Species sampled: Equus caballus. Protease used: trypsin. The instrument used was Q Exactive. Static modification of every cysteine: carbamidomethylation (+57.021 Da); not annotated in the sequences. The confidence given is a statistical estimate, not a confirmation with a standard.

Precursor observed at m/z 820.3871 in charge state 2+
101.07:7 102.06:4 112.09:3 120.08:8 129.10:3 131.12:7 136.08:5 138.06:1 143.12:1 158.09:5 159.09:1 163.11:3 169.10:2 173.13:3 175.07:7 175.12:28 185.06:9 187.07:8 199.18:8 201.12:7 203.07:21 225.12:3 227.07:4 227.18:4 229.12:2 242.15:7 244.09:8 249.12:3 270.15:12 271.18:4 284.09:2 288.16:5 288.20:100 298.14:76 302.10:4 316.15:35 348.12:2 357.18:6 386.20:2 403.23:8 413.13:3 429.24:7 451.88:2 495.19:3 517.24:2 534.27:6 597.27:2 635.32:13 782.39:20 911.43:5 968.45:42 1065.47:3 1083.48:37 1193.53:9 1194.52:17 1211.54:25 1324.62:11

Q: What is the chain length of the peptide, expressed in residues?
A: It contains 14 residues.

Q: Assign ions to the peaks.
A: 175.12 = y1 | 288.20 = y2 | 403.23 = y3 | 534.27 = y4 | 635.32 = y5 | 782.39 = y6 | 911.43 = y7 | 968.45 = y8 | 1083.48 = y9 | 1211.54 = y10 | 1324.62 = y11 | 203.07 = b2 | 316.15 = b3 | 429.24 = b4 | 158.09 = y1-17 | 271.18 = y2-17 | 386.20 = y3-17 | 517.24 = y4-17 | 1065.47 = y9-18 | 1193.53 = y10-18 | 1194.52 = y10-17 | 597.27 = y10-18(2+) | 185.06 = b2-18 | 298.14 = b3-18 | 175.07 = a2 | 288.16 = a3 | 173.13 = int(SL-28) | 187.07 = int(GE) | 199.18 = int(LL-28) | 201.12 = int(SL) | 227.18 = int(LL) | 229.12 = int(DL) | 242.15 = int(LQ) | 244.09 = int(QD) | 249.12 = int(FT) | 284.09 = int(DGE-18) | 302.10 = int(DGE) | 348.12 = int(TMD) | 357.18 = int(LQD) | 495.19 = int(FTMD) | 101.07 = immonium Q | 102.06 = immonium E | 112.09 = immonium R-17 | 120.08 = immonium F

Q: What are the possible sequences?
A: DSLLQDGEFTMDLR
Conf.: 0.99

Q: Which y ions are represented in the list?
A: y1, y2, y3, y4, y5, y6, y7, y8, y9, y10 and y11.